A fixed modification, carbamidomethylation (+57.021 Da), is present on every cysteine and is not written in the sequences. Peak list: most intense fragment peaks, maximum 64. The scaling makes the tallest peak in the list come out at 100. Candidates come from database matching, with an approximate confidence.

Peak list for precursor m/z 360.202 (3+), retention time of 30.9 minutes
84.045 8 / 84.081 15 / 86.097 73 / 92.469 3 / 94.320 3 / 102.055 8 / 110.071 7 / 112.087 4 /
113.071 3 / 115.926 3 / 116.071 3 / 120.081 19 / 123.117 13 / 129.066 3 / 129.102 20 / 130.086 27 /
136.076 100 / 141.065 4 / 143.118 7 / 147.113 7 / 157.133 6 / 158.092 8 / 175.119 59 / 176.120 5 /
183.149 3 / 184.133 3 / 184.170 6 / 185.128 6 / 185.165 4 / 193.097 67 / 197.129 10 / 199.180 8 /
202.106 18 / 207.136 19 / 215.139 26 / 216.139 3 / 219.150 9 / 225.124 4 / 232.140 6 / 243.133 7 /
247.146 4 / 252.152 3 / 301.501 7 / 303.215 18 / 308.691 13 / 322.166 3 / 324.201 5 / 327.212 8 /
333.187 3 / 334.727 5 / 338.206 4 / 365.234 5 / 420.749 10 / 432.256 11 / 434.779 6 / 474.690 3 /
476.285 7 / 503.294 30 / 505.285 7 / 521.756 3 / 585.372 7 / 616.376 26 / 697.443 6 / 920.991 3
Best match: GYELLAEKR
Match probability: 0.99
Not ruled out: none found
Formula: C48H79N13O15; Calculated monoisotopic mass: 1077.5819 Da; Bond coverage: 6 of 8; Source protein: DNA topoisomerase 1 (topA, A0ABY6I9D3); Order not shown by the fragments: G1-E3
Peak annotations: 84.05 (imm(E-H2O)) | 84.08 (imm(K-NH3)) | 86.10 (imm(L/I)) | 102.06 (imm(E)) | 112.09 (imm(R-NH3)) | 136.08 (imm(Y)) | 157.13 (int(LA-CO)) | 158.09 (y(1)-NH3) | 175.12 (y(1)) | 176.12 (y(1) 13C) | 185.13 (int(LA)) | 193.10 (a(2)) | 215.14 (int(EL-CO)) | 225.12 (int(EL-H2O)) | 243.13 (int(EL)) | 252.15 (y(4)^2) | 303.22 (y(2)) | 308.69 (y(5)^2) | 365.23 (y(6)^2) | 420.75 (y(7)-H2O^2) | 432.26 (y(3)) | 503.29 (y(4)) | 616.38 (y(5))

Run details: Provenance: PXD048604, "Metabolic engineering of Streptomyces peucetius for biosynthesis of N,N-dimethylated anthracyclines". Organism(s): Streptomyces peucetius subsp. caesius. The digest was prepared with trypsin. Precursors were fragmented using HCD; instrument: Q Exactive HF.